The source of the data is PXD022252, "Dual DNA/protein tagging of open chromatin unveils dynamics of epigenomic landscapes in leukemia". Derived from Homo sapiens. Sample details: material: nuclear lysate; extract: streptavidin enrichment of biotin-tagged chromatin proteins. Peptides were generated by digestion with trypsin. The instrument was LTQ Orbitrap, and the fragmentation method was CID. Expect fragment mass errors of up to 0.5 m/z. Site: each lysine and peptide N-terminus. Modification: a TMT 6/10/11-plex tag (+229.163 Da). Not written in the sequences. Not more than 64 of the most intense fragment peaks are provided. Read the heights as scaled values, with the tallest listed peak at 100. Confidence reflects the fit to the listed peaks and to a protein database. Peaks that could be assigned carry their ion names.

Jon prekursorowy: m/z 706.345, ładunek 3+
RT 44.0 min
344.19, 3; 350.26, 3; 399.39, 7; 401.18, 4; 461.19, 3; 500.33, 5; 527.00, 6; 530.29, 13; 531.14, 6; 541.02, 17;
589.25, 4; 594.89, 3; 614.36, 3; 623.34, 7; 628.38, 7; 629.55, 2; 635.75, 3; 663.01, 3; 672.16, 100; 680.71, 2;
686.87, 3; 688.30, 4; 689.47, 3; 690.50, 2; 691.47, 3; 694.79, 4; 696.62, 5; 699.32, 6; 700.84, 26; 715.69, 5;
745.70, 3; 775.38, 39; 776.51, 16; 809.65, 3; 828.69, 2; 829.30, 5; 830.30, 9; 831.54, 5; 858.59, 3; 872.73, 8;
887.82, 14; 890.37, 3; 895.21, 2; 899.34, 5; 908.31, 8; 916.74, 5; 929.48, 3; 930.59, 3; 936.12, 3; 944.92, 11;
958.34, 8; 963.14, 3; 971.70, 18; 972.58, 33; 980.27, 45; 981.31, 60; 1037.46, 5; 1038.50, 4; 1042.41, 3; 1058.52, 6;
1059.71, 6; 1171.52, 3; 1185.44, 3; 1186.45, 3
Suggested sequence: none found